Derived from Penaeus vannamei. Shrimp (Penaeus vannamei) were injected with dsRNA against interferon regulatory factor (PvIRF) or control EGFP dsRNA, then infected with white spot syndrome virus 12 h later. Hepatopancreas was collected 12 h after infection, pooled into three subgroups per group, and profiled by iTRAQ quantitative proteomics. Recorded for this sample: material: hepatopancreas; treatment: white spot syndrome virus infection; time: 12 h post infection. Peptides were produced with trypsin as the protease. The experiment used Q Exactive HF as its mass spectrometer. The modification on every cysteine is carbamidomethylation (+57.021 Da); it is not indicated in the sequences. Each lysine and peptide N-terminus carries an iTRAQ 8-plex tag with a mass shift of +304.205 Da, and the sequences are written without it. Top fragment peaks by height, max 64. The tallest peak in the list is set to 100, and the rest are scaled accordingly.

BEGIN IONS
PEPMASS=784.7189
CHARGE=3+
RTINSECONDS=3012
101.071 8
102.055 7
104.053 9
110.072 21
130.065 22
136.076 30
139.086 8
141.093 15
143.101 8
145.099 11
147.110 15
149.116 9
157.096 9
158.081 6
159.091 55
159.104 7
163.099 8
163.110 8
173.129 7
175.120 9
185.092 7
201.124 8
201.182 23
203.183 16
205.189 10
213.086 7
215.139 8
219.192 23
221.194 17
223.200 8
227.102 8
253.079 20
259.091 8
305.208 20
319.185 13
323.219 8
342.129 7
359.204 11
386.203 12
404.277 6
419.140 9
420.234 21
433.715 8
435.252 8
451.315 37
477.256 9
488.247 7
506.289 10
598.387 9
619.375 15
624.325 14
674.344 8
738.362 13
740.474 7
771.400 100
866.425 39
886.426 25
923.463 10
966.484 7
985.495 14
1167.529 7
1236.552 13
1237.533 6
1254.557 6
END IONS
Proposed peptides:
  DGFNQWDSLVDPSVESPR (confident)
Modifications: only the fixed ones
Formula: C96[13C]7H154N27[15N]O35
Error: +0.5 ppm
Bonds covered: 14 of 17
Measured neutral mass: 2351.135 Da
Specificity: one end was not made by the enzyme
Order taken from the database: W6-D7, S13-V14, S16-P17
What each peak is: 101.071 Imm-Q; 102.055 Imm-E; 157.096 int(PS-CO); 159.091 Imm-W; 173.129 int(SL-CO); 175.120 y1+; 185.092 int(PS); 201.124 int(SL); 213.086 int(DP); 359.204 y3+; 386.203 y7++; 420.234 b1+; 477.256 b2+; 488.247 y4+; 624.325 b3+; 674.344 y6+; 738.362 b4+; 771.400 y7+; 866.425 b5+; 886.426 y8+; 985.495 y9+; 1167.529 b7+; 1236.552 b8-H2O+; 1237.533 b8-NH3+; 1254.557 b8+